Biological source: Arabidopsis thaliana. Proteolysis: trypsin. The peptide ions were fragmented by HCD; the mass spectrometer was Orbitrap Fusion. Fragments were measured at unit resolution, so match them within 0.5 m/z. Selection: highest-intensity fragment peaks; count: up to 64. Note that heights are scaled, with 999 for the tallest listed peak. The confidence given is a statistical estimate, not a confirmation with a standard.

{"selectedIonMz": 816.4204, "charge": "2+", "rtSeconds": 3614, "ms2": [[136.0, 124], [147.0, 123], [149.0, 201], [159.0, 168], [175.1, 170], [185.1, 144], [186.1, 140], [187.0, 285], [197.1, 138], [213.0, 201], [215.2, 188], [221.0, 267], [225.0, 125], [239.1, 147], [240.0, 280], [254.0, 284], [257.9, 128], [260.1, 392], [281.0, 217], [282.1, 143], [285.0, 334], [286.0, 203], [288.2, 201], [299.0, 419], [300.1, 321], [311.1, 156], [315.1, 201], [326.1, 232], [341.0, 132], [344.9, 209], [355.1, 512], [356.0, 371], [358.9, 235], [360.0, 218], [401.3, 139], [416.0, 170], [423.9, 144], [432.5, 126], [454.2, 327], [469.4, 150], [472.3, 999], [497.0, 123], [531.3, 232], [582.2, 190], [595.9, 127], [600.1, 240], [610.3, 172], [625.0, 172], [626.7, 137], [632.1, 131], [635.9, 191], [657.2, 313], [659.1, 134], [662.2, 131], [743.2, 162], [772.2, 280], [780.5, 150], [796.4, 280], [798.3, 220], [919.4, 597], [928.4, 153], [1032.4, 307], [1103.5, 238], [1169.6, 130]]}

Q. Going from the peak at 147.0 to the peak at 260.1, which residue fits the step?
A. With a residue mass of 113.1, leucine or isoleucine (L/I) matches the gap of 113.1.

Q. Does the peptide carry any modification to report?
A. Negative.

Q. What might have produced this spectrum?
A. ITGEQALFDGQPDLK
Conf.: 99%

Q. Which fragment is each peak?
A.
147.0,y1
187.0,a2
197.1,b2-H2O
215.2,b2
254.0,b3-H2O
260.1,y2
401.3,b4
454.2,y4-H2O
472.3,y4
582.2,b6-H2O or y5-H2O
600.1,b6 or y5
657.2,y6
772.2,y7
919.4,y8
1032.4,y9
1103.5,y10

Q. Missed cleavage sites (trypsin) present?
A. None.

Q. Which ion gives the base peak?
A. That's y4 at m/z 472.3, in other words the last 4 residues (PDLK), charge 1+.